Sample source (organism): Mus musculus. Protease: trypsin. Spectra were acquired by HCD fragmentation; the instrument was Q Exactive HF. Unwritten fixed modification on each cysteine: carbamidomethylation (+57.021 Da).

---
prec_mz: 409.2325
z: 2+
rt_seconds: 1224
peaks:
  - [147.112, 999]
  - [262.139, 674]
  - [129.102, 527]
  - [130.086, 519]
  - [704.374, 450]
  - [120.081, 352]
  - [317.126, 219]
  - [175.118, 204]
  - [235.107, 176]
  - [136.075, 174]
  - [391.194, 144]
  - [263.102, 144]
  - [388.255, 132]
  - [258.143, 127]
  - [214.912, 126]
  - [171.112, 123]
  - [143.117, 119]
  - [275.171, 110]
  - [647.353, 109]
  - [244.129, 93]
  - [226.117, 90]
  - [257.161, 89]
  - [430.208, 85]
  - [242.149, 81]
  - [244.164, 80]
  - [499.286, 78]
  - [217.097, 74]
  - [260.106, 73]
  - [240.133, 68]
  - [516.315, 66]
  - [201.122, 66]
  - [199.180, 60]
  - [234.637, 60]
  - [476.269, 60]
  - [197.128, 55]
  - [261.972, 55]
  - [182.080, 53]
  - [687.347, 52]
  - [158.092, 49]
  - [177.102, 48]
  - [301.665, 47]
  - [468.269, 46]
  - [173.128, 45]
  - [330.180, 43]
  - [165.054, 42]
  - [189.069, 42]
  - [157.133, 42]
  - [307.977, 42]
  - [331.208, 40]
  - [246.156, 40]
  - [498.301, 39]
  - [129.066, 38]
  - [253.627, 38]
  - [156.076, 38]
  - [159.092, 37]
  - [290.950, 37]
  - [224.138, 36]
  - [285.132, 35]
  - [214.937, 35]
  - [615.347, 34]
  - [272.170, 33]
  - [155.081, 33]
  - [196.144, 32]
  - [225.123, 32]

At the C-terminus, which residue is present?
Lysine, symbol K.

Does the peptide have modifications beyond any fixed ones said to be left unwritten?
No modifications to list.

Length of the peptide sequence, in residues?
The peptide has 7 residues.

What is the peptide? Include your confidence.
LGMQLQK, 0.99

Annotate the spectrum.
y1	147.112
y2	275.171
y3	388.255
y4	516.315
y5	647.353
y6	704.374
b2	171.112
b4	430.208
y1-18	129.102
y1-17	130.086
y2-18	257.161
y2-17	258.143
y4-18	498.301
y4-17	499.286
y6-17	687.347
a2	143.117
internal-GMQ	317.126

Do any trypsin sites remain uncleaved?
No site was missed.

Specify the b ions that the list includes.
b2 and b4.

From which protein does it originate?
Myosin-4 (Myh4, Q5SX39), residues 1104 to 1110 (not unique: other genes encoding it, 1).

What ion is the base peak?
m/z 147.112, ion y1, the last residue (K), charge 1+.